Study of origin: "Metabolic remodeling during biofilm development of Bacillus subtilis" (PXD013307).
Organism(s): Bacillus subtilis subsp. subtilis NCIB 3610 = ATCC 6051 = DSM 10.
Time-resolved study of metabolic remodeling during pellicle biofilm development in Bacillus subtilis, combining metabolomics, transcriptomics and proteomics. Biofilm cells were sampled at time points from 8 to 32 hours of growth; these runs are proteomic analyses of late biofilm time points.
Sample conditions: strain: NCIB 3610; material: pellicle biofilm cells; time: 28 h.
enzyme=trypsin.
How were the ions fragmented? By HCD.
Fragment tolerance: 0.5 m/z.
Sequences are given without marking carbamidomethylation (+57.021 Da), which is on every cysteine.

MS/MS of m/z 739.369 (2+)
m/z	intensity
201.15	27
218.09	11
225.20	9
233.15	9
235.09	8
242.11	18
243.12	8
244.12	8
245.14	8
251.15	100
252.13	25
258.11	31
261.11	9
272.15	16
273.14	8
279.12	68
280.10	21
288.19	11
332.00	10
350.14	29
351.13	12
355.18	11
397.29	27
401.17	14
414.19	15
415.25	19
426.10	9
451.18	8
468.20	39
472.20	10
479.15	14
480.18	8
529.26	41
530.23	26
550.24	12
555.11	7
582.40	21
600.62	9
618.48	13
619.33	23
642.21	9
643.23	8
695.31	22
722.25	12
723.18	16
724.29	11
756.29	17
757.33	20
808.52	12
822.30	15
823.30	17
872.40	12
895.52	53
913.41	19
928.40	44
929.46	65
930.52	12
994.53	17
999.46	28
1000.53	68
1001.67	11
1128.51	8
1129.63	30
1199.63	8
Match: DYAEAGDNIGALLR
Chance of being right: 0.99
Explained intensity: 35%
Backbone bonds with an ion: 10 of 13
Observed mass: 1476.723 Da
Termini: one end was not made by the enzyme
Residues the ladder does not order: D1-Y2, G6-D7, L13-R14
Peak annotations:
mz,ion
288.19,y2
401.17,y3
472.20,y4
529.26,y5
642.21,y6
756.29,y7
928.40,y9
999.46,y10
1128.51,y11
1199.63,y12
279.12,b2
350.14,b3
479.15,b4
550.24,b5
722.25,b7
261.11,b2-H2O
332.00,b3-H2O
251.15,a2
451.18,a4